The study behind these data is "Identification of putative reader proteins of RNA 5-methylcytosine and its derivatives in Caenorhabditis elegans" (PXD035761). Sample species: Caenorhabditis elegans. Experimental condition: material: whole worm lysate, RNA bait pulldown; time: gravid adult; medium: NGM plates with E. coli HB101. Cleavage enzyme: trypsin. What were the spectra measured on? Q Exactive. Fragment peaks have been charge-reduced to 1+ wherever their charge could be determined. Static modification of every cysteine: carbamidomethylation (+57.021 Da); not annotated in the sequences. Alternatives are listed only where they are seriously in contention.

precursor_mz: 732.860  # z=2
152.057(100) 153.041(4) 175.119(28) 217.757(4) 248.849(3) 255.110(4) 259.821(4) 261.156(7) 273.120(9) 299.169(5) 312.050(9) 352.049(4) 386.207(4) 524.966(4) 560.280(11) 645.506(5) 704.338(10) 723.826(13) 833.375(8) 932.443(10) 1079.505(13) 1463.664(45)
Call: GSQLFVEGTDQQR
Confidence: 99%
Molecular formula: C61H97N19O23 | Calculated mass: 1463.7005 Da | From protein: Protein FAM91A1 (CELE_F33H2.2, O62219) | Neutral mass: 1463.705 Da
Marked peaks:
ion	m/z
y1	175.12
y6	704.34
y7	833.38
y8	932.44
y9	1079.51
b3	273.12
b4	386.21
b3-H2O	255.11